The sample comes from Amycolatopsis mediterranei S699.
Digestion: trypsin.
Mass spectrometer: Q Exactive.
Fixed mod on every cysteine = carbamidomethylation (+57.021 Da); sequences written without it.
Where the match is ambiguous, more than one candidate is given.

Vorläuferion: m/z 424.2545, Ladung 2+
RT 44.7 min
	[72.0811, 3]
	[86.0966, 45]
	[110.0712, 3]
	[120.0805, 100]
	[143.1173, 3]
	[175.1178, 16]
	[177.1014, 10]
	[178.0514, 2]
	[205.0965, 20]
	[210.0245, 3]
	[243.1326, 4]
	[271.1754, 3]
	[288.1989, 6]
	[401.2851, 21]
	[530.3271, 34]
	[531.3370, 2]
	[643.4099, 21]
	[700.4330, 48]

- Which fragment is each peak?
  86.10 [immonium L/I] | 120.08 [immonium F] | 175.12 [y1] | 177.10 [a2] | 205.10 [b2] | 243.13 [internal LE] | 271.18 [y2-NH3] | 288.20 [y2] | 401.29 [y3] | 530.33 [y4] | 643.41 [y5] | 700.43 [y6]

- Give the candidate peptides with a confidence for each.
  * FGLEIIR, very strong

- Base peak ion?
  That's immonium F at m/z 120.0805, in other words the immonium ion of phenylalanine.

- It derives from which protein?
  Leucine--tRNA ligase (leuS, A0A9R0P7W3), residues 436 to 442.